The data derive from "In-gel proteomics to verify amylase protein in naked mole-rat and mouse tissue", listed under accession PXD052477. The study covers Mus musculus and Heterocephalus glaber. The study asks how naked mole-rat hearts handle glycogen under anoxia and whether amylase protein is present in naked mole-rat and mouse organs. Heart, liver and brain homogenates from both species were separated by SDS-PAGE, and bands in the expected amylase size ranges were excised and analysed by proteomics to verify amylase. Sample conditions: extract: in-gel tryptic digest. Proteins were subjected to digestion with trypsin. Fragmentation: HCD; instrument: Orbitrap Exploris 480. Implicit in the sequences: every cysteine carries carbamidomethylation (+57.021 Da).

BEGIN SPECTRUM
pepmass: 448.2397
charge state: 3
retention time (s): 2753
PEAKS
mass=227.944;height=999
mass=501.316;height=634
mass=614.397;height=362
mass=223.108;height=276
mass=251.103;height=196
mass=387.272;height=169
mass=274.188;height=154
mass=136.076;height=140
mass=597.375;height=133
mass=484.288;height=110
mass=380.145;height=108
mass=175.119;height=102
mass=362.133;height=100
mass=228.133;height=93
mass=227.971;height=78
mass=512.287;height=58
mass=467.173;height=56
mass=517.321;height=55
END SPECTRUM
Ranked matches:
1. SYESYVLNIVR | almost certain
Chemical formula: C61H95N15O19
Matched intensity: 69%
Cleavages seen: 8 of 10
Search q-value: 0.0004
Order not shown by the fragments: S1-Y2, Y5-V6
Peak annotations: immonium Y = 136.076, y1 = 175.119, a2 = 223.108, internal LN = 228.133, b2 = 251.103, y2 = 274.188, b3-H2O = 362.133, b3 = 380.145, y3 = 387.272, b4 = 467.173, y4-NH3 = 484.288, y4 = 501.316, y5-NH3 = 597.375, y5 = 614.397